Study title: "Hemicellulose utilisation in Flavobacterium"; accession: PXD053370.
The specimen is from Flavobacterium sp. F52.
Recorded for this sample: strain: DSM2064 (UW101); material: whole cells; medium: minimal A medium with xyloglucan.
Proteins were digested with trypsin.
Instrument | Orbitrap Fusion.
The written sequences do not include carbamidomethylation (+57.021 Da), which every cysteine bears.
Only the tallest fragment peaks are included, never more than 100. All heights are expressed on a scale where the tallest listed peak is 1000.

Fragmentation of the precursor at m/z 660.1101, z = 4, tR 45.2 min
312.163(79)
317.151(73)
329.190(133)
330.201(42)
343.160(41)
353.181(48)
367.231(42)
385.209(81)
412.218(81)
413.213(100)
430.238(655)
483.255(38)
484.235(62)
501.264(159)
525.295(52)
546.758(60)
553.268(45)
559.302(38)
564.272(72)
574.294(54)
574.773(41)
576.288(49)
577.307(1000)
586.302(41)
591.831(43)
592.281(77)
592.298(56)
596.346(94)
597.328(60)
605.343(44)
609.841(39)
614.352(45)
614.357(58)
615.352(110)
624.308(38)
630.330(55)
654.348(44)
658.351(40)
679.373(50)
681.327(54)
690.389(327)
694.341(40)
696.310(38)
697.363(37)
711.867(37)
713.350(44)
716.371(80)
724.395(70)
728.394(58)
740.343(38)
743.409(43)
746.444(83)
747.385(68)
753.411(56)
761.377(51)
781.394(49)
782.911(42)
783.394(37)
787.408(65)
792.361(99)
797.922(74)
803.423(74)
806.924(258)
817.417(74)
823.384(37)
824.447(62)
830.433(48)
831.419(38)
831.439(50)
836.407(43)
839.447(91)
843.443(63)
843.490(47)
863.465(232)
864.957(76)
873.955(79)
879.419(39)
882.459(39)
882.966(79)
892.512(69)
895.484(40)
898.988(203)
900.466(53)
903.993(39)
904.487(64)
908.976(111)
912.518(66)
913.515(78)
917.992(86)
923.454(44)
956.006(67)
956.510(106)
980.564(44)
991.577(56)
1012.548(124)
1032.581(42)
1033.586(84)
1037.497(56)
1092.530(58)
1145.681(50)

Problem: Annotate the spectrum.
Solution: 329.190 [y3 +GPR]; 430.238 [y4 +T]; 577.307 [y5 +F]; 690.389 [y6 +L]; 1032.581 [y10]; 1145.681 [y11 +L]; 806.924 [y15^2]; 863.465 [y16^2 +I]; 898.988 [y17^2 +A]; 956.006 [y18^2 +N]; 1012.548 [y19^2 +L]; 501.264 [b5]; 614.352 [b6 +L]; 912.518 [b9 +LNA]; 803.423 [b15^2]; 882.459 [b17^2 +AS]; 917.992 [b18^2 +A]; 312.163 [y3-NH3]; 413.213 [y4-NH3]; 559.302 [y5-H2O]; 797.922 [y15-H2O^2]; 483.255 [b5-H2O]; 484.235 [b5-NH3]; 596.346 [b6-H2O]; 597.328 [b6-NH3]; 824.447 [b8-NH3]; 895.484 [b9-NH3]; 830.433 [b16-NH3^2]; 873.955 [b17-NH3^2]; 908.976 [b18-H2O^2]; 882.966 [b17^2 isotope]; 956.510 [y18^2 isotope]

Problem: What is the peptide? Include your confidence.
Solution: AITNTLLNAIESNHLASALLFTGPR
P(correct): 0.99